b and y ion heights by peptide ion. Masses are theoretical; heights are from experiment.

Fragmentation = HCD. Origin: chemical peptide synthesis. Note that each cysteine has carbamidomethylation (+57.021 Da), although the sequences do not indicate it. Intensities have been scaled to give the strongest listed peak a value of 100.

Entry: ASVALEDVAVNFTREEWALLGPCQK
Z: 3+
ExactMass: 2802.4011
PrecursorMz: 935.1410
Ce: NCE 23
ions:
  147.113: 8  # y1
  258.145: 14  # b3
  275.171: 5  # y2
  329.182: 24  # b4
  442.266: 15  # b5
  532.255: 57  # y4
  571.309: 5  # b6
  589.276: 100  # y5
  686.336: 6  # b7
  702.360: 32  # y6
  785.404: 13  # b8
  794.401: 10  # y13++
  815.444: 21  # y7
  856.441: 7  # b9
  866.431: 19  # b16++
  867.935: 10  # y14++
  886.482: 14  # y8
  924.957: 18  # y15++
  955.509: 13  # b10
  959.471: 21  # b17++
  974.491: 16  # y16++
  994.989: 26  # b18++
  1010.009: 21  # y17++
  1051.531: 11  # b19++
  1059.544: 12  # y18++
  1072.561: 15  # y9
  1136.584: 8  # b21++
  1181.578: 35  # y20++
  1238.120: 9  # y21++
  1265.126: 10  # b23++
  1273.639: 14  # y22++

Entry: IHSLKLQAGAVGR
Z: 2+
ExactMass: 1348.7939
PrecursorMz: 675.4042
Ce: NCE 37
ions:
  175.119: 63  # y1
  251.150: 100  # b2
  338.182: 49  # b3
  530.305: 27  # y6
  618.862: 27  # y12++
  658.363: 54  # y7
  771.447: 51  # y8
  899.542: 47  # y9
  1012.626: 36  # y10
  1099.658: 98  # y11

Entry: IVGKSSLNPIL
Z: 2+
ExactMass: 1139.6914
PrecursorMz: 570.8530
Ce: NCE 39
ions:
  132.102: 5  # y1
  213.160: 43  # b2
  245.186: 9  # y2
  270.181: 3  # b3
  342.239: 25  # y3
  398.276: 8  # b4
  400.237: 9  # b8++
  448.764: 3  # b9++
  456.282: 3  # y4
  485.308: 8  # b5
  572.340: 10  # b6
  685.424: 19  # b7
  799.467: 100  # b8
  871.525: 1  # y8
  896.520: 2  # b9
  928.546: 4  # y9
  1009.604: 1  # b10
  1027.615: 1  # y10

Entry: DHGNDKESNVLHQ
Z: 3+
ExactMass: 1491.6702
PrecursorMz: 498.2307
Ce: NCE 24
ions:
  147.076: 47  # y1
  253.093: 60  # b2
  284.135: 24  # y2
  305.669: 1  # y5++
  310.115: 4  # b3
  334.143: 4  # b6++
  349.185: 2  # y6++
  397.219: 17  # y3
  398.665: 19  # b7++
  413.706: 2  # y7++
  424.158: 4  # b4
  442.181: 9  # b8++
  477.754: 8  # y8++
  496.288: 11  # y4
  499.202: 5  # b9++
  539.184: 15  # b5
  548.736: 12  # b10++
  592.289: 6  # y10++
  605.278: 13  # b11++
  610.331: 9  # y5
  620.799: 100  # y11++
  667.279: 8  # b6
  673.808: 50  # b12++
  697.363: 27  # y6
  796.322: 1  # b7
  826.405: 12  # y7
  883.354: 1  # b8
  1096.465: 1  # b10
  1209.549: 6  # b11

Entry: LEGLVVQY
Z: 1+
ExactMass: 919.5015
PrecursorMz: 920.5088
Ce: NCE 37
ions:
  182.081: 3  # y1
  243.134: 31  # b2
  300.155: 100  # b3
  310.140: 5  # y2
  409.208: 2  # y3
  413.239: 14  # b4
  512.308: 4  # b5
  611.376: 1  # b6

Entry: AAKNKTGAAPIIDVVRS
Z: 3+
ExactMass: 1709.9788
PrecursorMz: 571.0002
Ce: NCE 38
ions:
  106.050: 2  # y1
  143.081: 11  # b2
  257.161: 2  # b5++
  262.151: 5  # y2
  271.176: 3  # b3
  336.195: 1  # b7++
  361.219: 8  # y3
  371.714: 2  # b8++
  385.219: 9  # b4
  407.233: 3  # b9++
  449.771: 9  # y8++
  455.759: 11  # b10++
  460.288: 49  # y4
  512.301: 1  # b11++
  513.314: 3  # b5
  575.315: 67  # y5
  614.362: 2  # b6
  626.356: 2  # b13++
  671.383: 18  # b7
  688.399: 100  # y6
  742.421: 10  # b8
  801.483: 32  # y7
  813.458: 14  # b9
  898.536: 38  # y8
  969.573: 3  # y9
  1023.595: 2  # b11
  1097.631: 3  # y11
  1198.679: 2  # y12

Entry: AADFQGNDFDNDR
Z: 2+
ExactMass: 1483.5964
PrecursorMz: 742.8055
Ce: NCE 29
ions:
  143.081: 11  # b2
  175.119: 13  # y1
  258.108: 53  # b3
  290.146: 5  # y2
  391.159: 5  # y6++
  404.189: 20  # y3
  405.177: 12  # b4
  448.181: 1  # y7++
  519.216: 14  # y4
  533.235: 5  # b5
  540.721: 5  # y9++
  590.257: 2  # b6
  614.255: 3  # y10++
  666.284: 23  # y5
  704.300: 1  # b7
  707.287: 1  # y12++
  781.311: 16  # y6
  819.327: 1  # b8
  895.354: 15  # y7
  952.375: 100  # y8
  1080.434: 26  # y9
  1081.422: 12  # b10
  1227.503: 8  # y10
  1342.529: 6  # y11

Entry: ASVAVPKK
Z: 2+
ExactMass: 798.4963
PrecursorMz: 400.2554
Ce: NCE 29
ions:
  147.113: 13  # y1
  159.076: 22  # b2
  258.145: 12  # b3
  271.687: 1  # y5++
  275.208: 6  # y2
  321.221: 9  # y6++
  329.182: 9  # b4
  364.737: 7  # y7++
  372.261: 100  # y3
  471.329: 27  # y4
  542.366: 65  # y5
  641.434: 25  # y6
  728.466: 12  # y7